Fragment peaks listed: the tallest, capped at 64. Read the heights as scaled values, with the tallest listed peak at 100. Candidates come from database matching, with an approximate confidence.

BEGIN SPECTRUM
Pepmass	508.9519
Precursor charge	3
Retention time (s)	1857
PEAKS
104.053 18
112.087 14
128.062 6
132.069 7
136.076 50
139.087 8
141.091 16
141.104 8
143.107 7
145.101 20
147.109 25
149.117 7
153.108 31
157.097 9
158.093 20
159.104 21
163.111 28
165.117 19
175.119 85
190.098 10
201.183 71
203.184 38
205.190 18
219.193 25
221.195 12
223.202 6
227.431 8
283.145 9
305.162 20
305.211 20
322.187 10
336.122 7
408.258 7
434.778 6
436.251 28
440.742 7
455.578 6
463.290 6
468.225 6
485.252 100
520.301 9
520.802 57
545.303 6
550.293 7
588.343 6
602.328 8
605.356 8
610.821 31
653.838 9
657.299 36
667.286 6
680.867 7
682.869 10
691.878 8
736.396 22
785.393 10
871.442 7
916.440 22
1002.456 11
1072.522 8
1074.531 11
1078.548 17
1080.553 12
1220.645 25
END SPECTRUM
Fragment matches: immonium M (104.053) | immonium R-NH3 (112.087) | immonium Y (136.076) | y1-NH3 (158.093) | y1 (175.119) | y2-NH3 (305.162) | cleaved tag (305.211) | y2 (322.187) | a1 (408.258) | b2++ (434.778) | b1 (436.251) | b3++ (463.290) | y3-NH3 (468.225) | y3 (485.252) | b4++ (520.802) | y6++ (545.303) | b5++ (602.328) | internal K(itraq8)GD (605.356) | y5 (657.299)
Best match: (itraq8)-MK(itraq8)GDYFR (firm, 99%)
PTMs: an iTRAQ 8-plex tag on the N-terminus and an iTRAQ 8-plex tag on K2
Molecular formula: C55[13C]14H109N17[15N]2O17S
Calculated mass: 1523.8380 Da
Explained intensity: 43%
Cleavages seen: 6 of 6
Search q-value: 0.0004
Observed mass: 1523.834 Da

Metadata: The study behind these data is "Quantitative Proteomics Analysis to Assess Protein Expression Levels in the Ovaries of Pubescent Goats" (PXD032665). Sample source (organism): Capra hircus. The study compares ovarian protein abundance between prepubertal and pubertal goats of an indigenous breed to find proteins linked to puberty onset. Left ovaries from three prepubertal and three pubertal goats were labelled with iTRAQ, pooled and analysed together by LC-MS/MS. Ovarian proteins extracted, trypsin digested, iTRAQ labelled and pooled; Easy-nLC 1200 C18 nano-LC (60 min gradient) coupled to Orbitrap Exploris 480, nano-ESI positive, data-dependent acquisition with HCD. Experimental condition: strain: Anhui white goat; material: ovary; itraq mix: prepubertal and pubertal ovaries. The digestion used trypsin.